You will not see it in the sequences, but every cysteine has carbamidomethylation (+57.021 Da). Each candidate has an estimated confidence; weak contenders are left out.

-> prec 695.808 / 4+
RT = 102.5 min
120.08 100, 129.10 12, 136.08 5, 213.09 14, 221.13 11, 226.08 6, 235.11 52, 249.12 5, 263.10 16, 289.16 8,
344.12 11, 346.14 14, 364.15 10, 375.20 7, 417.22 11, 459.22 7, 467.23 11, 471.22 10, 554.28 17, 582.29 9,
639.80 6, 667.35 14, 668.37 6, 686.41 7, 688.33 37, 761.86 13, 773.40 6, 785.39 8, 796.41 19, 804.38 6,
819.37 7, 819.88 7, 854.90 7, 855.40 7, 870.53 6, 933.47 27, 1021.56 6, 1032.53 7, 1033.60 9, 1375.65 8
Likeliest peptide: DFTFNQDGFADFPDMVHELHQGGR (confidence 99%)
Modifications: none; Theoretical neutral mass: 2779.2085 Da; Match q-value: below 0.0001; Source protein: Lysosomal alpha-glucosidase (Gaa, Q6P7A9); Protein positions: 413-436
Fragment matches:
289.16	y3 +GGR
417.22	y4 +Q
554.28	y5 +H
667.35	y6 +L
796.41	y7 +E
933.47	y8 +H
467.23	y8(2+)
1032.53	y9 +V
582.29	y10(2+) +M
639.80	y11(2+) +D
1375.65	y12 +P
688.33	y12(2+)
459.22	y12(3+)
761.86	y13(2+) +F
819.37	y14(2+) +D
854.90	y15(2+) +A
263.10	b2 +DF
364.15	b3 +T
346.14	b3-H2O
235.11	a2
213.09	internal PD
221.13	internal FT-CO
249.12	internal FT
344.12	internal PDM
120.08	F immonium
819.88	y14(2+) 13C

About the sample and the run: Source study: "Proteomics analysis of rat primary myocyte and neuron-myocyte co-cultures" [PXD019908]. Sample: Rattus norvegicus. Cell lysates run briefly into SDS-PAGE, in-gel reduction, alkylation and trypsin digestion; nanoLC on 50 cm C18 column with 2 h gradient, Q Exactive label-free DDA. Cleaved with trypsin. Instrument for these spectra: Q Exactive.